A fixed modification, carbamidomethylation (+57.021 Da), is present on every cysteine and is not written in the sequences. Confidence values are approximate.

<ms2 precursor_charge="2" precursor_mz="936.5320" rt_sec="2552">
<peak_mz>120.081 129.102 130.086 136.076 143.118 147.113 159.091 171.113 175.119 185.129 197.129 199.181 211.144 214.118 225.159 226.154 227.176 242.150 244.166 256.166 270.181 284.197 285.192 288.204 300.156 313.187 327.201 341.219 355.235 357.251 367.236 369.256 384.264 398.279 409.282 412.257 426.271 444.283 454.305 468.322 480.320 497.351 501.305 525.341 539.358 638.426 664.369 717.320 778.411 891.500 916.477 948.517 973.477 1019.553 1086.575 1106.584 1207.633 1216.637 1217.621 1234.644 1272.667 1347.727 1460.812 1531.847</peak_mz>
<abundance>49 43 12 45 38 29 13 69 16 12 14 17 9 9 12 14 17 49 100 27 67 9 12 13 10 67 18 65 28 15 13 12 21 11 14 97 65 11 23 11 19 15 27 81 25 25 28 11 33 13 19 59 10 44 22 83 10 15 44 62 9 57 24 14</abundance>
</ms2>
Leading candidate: AVVAALLETAGLN(deam)YGALPK - 80%
Peak annotations: y1-H2O 129.102 | y1-NH3 130.086 | imm(Y) 136.076 | a2 143.118 | y1 147.113 | b2 171.113 | int. AL 185.129 | int. LL-CO 199.181 | int. LP 211.144 | y2-H2O 226.154 | int. LL 227.176 | int. VAA 242.150 | y2 244.166 | int. AAL 256.166 | b3 270.181 | b4 341.219 | int. VAAL 355.235 | y3 357.251 | a5 384.264 | b5 412.257 | b6 525.341 | b7 638.426 | y9-NH3 916.477 | y12-H2O 1216.637 | y12-NH3 1217.621 | y12 1234.644 | y13 1347.727 | y14 1460.812 | y15 1531.847

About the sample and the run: The protease used was trypsin. Instrument used: Q Exactive HF. Fragmentation used: HCD.